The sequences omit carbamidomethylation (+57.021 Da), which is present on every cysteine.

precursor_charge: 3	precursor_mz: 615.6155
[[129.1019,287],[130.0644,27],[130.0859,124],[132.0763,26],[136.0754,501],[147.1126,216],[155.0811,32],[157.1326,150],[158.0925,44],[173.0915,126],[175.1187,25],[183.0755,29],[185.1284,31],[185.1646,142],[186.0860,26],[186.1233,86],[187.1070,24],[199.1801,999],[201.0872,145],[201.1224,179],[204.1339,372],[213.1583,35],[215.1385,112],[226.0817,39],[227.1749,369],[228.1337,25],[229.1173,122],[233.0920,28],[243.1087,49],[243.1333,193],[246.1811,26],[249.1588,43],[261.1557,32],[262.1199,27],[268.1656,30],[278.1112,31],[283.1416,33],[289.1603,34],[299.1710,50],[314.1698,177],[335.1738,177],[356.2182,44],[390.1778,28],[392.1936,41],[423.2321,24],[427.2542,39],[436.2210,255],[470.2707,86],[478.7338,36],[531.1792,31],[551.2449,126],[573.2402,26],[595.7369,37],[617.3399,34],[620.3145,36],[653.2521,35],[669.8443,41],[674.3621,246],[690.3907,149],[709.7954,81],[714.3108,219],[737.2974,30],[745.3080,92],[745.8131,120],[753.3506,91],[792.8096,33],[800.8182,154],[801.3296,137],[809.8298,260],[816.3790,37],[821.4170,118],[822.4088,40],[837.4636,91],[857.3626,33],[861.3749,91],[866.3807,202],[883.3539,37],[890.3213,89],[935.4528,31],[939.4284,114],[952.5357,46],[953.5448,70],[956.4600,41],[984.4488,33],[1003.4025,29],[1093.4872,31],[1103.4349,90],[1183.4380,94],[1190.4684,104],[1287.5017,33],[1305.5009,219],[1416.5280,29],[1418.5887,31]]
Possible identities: no peptide assigned
Neutral mass: 1843.825 Da

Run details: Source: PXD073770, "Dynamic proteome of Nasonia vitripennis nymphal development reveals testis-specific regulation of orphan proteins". The sample analysed here came from Nasonia vitripennis. Digestion of the proteins employed trypsin. The mass spectrometer used for acquisition was Q Exactive HF.